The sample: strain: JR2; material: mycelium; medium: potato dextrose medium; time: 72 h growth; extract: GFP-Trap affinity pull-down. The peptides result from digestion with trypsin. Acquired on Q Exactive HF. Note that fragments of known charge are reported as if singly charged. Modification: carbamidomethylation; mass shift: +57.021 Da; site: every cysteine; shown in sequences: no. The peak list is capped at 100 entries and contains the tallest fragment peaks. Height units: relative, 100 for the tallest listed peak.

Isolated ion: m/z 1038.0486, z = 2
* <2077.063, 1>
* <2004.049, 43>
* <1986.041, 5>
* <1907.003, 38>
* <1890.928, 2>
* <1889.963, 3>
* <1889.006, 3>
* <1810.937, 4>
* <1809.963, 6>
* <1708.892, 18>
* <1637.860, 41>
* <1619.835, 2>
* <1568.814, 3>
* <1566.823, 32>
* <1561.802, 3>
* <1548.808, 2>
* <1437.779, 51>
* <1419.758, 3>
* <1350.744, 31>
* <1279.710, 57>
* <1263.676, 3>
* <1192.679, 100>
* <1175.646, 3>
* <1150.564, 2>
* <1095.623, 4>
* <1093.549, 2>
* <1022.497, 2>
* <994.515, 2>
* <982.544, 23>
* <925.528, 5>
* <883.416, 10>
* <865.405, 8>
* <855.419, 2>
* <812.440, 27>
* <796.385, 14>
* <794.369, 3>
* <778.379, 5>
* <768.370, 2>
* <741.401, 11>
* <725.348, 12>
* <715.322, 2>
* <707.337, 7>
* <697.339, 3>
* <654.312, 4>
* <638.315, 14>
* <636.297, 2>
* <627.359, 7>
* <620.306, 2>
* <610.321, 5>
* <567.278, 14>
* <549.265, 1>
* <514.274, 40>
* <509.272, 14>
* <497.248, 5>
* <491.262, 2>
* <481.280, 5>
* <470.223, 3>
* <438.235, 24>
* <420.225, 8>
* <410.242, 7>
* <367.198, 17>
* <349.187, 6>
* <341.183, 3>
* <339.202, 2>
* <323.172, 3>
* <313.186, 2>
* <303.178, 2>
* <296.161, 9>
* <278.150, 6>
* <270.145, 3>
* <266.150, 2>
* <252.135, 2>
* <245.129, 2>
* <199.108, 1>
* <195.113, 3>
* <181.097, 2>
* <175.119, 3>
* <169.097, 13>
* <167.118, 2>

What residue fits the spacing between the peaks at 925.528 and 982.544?
gap=57.016; residue=glycine (G); residue mass=57.021

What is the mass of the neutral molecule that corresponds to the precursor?
With 1.00728 as the proton mass, (m/z − 1.00728) × 2 = 2074.083 Da.

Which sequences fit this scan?
1. APPTAAESASPIGIANLPNQR (99%)

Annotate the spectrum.
y1 +R 175.119
y2 +Q 303.178
y4 +PN 514.274
y5 +L 627.359
y6 +N 741.401
y7 +A 812.440
y8 +I 925.528
y9 +G 982.544
y10 +I 1095.623
y11 +P 1192.679
y12 +S 1279.710
y13 +A 1350.744
y14 +S 1437.779
y15 +E 1566.823
y16 +A 1637.860
y17 +A 1708.892
y18 +T 1809.963
y19 +P 1907.003
y20 +P 2004.049
b2 +AP 169.097
b3 +P 266.150
b4 +T 367.198
b5 +A 438.235
b6 +A 509.272
b7 +E 638.315
b8 +S 725.348
b9 +A 796.385
b10 +S 883.416
b12 +PI 1093.549
b13 +G 1150.564
y4-NH3 497.248
y11-NH3 1175.646
y14-H2O 1419.758
y15-H2O 1548.808
y19-NH3 1889.963
y20-H2O 1986.041
b4-H2O 349.187
b5-H2O 420.225
b6-H2O 491.262
b7-H2O 620.306
b8-H2O 707.337
b9-H2O 778.379
b10-H2O 865.405
a4 339.202
a5 410.242
a6 481.280
a7 610.321
a10 855.419
int. PP-CO 167.118
int. PT-H2O 181.097
int. PP 195.113
int. PT 199.108
int. PTA-H2O 252.135
int. PTA 270.145
int. PPT-H2O 278.150
int. PPT 296.161
int. PTAA 341.183
int. PTAAE 470.223
int. PPTAAE 567.278

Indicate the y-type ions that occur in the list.
y1, y2, y4, y5, y6, y7, y8, y9, y10, y11, y12, y13, y14, y15, y16, y17, y18, y19 and y20.

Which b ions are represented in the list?
b2, b3, b4, b5, b6, b7, b8, b9, b10, b12 and b13.

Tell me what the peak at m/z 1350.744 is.
The ion y13 accounts for m/z 1350.744: the last 13 residues (ASPIGIANLPNQR), charge 1+.

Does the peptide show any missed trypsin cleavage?
Missed sites: 0.